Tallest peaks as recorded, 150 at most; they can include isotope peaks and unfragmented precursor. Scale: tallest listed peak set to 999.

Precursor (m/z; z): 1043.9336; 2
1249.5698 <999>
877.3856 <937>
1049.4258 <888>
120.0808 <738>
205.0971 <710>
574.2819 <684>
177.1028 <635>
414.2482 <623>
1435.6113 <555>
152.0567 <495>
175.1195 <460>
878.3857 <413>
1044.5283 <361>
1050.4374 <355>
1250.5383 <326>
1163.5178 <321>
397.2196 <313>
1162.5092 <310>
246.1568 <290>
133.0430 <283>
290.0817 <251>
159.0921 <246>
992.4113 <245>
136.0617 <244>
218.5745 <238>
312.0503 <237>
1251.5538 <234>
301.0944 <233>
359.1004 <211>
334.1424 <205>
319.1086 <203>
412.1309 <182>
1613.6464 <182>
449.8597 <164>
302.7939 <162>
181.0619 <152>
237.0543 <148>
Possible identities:
* GFEC[Carbamidomethyl]SAWSLGDSSEC[Carbamidomethyl]PAAR (prob. 99%)
Mods: carbamidomethylation on C4 and carbamidomethylation on C15 | Formula: C86H127N25O32S2 | Error: +0.3 ppm | Matched intensity: 75% | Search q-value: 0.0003 | From protein: Uncharacterized protein (PROFUN_04904, A0A2P6NF72) | Position in protein: 451-469 | Organism: Planoprotostelium fungivorum | Residues whose order the peaks leave open: G1-F2, C4-A6, S12-E14, P16-A17
Explained peaks: 120.08 = immonium F, 133.04 = immonium C(cam), 159.09 = immonium W, 175.12 = y1, 177.10 = a2, 205.10 = b2, 246.16 = y2, 290.08 = EC[Carbamidomethyl] internal, 319.11 = C[Carbamidomethyl]SA internal, 334.14 = b3, 397.22 = y4-NH3, 414.25 = y4, 574.28 = y5, 877.39 = y8, 878.39 = y8 iso1, 992.41 = y9, 1049.43 = y10, 1050.44 = y10 iso1, 1162.51 = y11, 1163.52 = y11 iso1, 1249.57 = y12, 1435.61 = y13

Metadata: Organisms in this study: Lodderomyces parapsilosis and Planoprotostelium fungivorum. Conditions of this sample: material: amoeba trophozoite cytoplasmic granules; medium: 2 mM phosphate buffer with Candida parapsilosis as food; extract: 2% acetic acid extract of membrane pellet, 10 kDa concentrated. Protein cleavage by trypsin. Analysis was carried out on Q Exactive HF.